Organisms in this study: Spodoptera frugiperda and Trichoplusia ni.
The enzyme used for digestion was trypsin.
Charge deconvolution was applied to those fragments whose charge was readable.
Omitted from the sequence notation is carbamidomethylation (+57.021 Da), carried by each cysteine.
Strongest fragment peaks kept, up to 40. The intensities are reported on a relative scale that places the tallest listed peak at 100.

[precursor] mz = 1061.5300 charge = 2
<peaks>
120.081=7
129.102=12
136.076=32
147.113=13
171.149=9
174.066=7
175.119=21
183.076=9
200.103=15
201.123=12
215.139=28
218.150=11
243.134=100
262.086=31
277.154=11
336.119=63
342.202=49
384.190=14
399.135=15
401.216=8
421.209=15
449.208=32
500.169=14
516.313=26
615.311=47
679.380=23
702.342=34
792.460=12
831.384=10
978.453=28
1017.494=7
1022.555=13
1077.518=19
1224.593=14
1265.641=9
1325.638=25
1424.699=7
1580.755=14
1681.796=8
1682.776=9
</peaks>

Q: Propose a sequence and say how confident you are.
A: IEVVTGEENETELYGQLAK 99%

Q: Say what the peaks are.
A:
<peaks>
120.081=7 ?
129.102=12 y1-H2O
136.076=32 imm Y
147.113=13 y1
171.149=9 ?
174.066=7 ?
175.119=21 ?
183.076=9 ?
200.103=15 ?
201.123=12 y2-NH3
215.139=28 a2
218.150=11 y2
243.134=100 b2
262.086=31 ?
277.154=11 internal-LY
336.119=63 ?
342.202=49 b3
384.190=14 ?
399.135=15 ?
401.216=8 ?
421.209=15 ?
449.208=32 ?
500.169=14 ?
516.313=26 y5
615.311=47 ?
679.380=23 y6
702.342=34 ?
792.460=12 y7
831.384=10 ?
978.453=28 ?
1017.494=7 ?
1022.555=13 y9
1077.518=19 ?
1224.593=14 ?
1265.641=9 y11
1325.638=25 ?
1424.699=7 ?
1580.755=14 y14
1681.796=8 y15
1682.776=9 y15 M+1
</peaks>

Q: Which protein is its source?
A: E3 SUMO-protein ligase RanBP2 (LOC118263103, A0A9R0EG43, Spodoptera frugiperda), residues 2009 to 2027; number of other genes with the same peptide: 1.

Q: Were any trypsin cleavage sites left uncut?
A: Zero missed sites.

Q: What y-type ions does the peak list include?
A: y1, y2, y5, y6, y7, y9, y11, y14 and y15.

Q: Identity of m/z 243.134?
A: Identity of m/z 243.134: b2 - the first 2 residues (IE), charge 1+.